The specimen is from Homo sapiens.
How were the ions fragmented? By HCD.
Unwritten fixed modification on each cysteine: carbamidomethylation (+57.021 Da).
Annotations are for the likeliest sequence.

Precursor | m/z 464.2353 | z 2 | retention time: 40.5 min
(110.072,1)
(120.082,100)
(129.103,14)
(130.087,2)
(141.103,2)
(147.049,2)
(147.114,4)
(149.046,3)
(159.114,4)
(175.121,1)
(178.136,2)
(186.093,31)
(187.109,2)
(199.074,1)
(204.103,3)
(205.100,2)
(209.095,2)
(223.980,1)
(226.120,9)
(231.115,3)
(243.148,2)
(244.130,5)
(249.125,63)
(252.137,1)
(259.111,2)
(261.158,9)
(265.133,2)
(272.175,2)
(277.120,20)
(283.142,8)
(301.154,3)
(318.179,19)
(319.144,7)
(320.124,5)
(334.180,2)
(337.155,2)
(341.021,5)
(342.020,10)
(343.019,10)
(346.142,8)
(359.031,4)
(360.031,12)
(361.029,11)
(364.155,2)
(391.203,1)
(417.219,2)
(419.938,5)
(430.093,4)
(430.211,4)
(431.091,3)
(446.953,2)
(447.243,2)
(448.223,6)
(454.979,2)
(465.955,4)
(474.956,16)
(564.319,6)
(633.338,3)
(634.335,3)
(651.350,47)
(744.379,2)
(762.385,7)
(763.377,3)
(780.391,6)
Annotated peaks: {"147.114": "y1", "261.158": "y2", "318.179": "y3", "564.319": "y5", "651.350": "y6", "780.391": "y7", "277.120": "b2", "364.155": "b3", "129.103": "y1-18", "130.087": "y1-17", "243.148": "y2-18", "244.130": "y2-17", "301.154": "y3-17", "448.223": "y4-17", "633.338": "y6-18", "762.385": "y7-18", "259.111": "b2-18", "346.142": "b3-18", "249.125": "a2", "159.114": "internal-SV-28", "187.109": "internal-SV", "205.100": "internal-FG", "319.144": "internal-FGN", "334.180": "internal-SVF", "391.203": "internal-SVFG", "120.082": "F immonium"}
Candidate sequences:
#1 FESVFGNK (prob. 99%)
PTMs: none
Chemical formula: C43H62N10O13
Calculated mass: 926.4498 Da
Mass error: +6.7 ppm
Explained intensity: 65%
Bonds covered: 6 of 7
Protein match: Phosphatidylinositol-binding clathrin assembly protein (PICALM, Q13492)
Species: Homo sapiens
Order not fixed by the main ion series: V4-F5